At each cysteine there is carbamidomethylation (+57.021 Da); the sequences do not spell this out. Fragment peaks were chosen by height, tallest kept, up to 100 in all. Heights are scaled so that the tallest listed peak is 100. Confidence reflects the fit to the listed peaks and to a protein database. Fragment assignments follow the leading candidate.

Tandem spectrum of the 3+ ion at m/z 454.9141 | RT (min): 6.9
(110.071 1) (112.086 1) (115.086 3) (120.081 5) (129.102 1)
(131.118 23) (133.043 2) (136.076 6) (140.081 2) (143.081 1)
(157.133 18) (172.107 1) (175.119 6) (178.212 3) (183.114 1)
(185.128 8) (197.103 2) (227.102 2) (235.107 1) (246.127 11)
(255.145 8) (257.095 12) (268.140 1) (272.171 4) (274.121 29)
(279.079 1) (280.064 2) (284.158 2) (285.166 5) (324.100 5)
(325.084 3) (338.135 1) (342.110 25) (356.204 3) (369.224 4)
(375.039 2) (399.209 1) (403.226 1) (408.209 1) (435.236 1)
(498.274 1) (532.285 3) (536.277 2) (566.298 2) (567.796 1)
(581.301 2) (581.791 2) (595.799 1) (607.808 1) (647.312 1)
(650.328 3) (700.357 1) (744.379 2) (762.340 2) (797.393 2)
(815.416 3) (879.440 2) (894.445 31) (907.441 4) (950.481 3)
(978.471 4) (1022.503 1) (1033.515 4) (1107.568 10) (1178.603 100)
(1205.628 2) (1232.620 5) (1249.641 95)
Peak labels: 112.09 (immonium R-NH3), 115.09 (internal AA-CO), 120.08 (immonium F), 136.08 (immonium Y), 143.08 (internal AA), 157.13 (a2), 175.12 (y1), 185.13 (b2), 255.15 (y2-NH3), 272.17 (y2), 285.17 (internal AGR), 356.20 (internal AAGR), 435.24 (y3), 536.28 (y4), 650.33 (y5), 797.39 (y6), 894.45 (y7), 1033.52 (y8-NH3), 1107.57 (y9), 1178.60 (y10), 1232.62 (y11-NH3), 1249.64 (y11)
Top candidate: LAAGRPFNTYPR
Confidence in the match: secure
PTMs: none | Calculated mass: 1361.7204 Da | Error: +0.0 ppm | Explained intensity: 64% | Neutral mass: 1361.720 Da | Stretches of unproven order: G4-R5

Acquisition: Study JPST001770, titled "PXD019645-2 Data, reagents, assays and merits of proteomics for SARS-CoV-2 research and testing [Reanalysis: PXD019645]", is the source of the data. enzyme=trypsin. Instrument = Orbitrap Fusion Lumos.